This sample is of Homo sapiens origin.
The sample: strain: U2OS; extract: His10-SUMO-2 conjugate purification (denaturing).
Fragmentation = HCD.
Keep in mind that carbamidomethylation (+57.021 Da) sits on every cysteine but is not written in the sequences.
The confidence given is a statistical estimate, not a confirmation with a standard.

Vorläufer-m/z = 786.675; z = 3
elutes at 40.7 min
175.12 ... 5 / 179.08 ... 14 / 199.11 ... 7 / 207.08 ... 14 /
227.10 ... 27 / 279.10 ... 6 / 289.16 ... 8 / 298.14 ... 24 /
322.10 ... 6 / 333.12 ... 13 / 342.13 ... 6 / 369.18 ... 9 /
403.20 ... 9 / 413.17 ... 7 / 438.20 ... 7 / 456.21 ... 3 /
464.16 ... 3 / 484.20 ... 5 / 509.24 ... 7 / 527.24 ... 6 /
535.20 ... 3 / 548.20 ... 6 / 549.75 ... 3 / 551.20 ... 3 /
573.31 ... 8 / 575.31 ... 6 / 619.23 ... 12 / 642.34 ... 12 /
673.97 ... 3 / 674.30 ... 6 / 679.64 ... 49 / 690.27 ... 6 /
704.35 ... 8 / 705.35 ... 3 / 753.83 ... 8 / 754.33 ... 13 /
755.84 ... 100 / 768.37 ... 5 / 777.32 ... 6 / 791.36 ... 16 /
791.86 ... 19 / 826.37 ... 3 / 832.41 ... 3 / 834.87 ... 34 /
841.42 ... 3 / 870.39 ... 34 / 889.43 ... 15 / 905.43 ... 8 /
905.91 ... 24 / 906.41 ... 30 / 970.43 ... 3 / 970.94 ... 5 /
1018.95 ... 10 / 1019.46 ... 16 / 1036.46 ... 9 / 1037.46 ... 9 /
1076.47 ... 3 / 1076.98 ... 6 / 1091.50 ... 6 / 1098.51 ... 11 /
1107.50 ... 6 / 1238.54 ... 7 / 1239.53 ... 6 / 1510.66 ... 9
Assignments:
m/z 575.31: y6
m/z 704.35: y7
m/z 841.42: y8
m/z 1098.51: y10
m/z 549.75: y10^2
m/z 1510.66: y15
m/z 755.84: y15^2
m/z 791.36: y16^2
m/z 834.87: y17^2
m/z 870.39: y18^2
m/z 905.91: y19^2
m/z 970.43: y20^2
m/z 1018.95: y21^2
m/z 679.64: y21^3
m/z 1076.47: y22^2
m/z 207.08: b1
m/z 322.10: b2
m/z 548.20: b4
m/z 619.23: b5
m/z 690.27: b6
m/z 826.37: y17-17^2
m/z 179.08: a1
m/z 199.11: internal-PE-28
m/z 227.10: internal-PE
m/z 298.14: internal-PEA
m/z 342.13: internal-DPE
m/z 369.18: internal-PEAA
m/z 456.21: internal-PEAAS
m/z 527.24: internal-PEAASA
m/z 791.86: y16^2 13C
m/z 906.41: y19^2 13C
m/z 970.94: y20^2 13C
m/z 1019.46: y21^2 13C
m/z 1076.98: y22^2 13C
Possible peptides:
- [+43.0058]-YDPEAASAPGSGNPCHEASAAQK 99%
Calculated mass: 2356.9979 Da
Intensity explained: 72%
Bonds covered: 12 of 22
Protein: Dermcidin (DCD, P81605)
Residues: 20-42
Organism: Homo sapiens
Precursor neutral mass: 2357.003 Da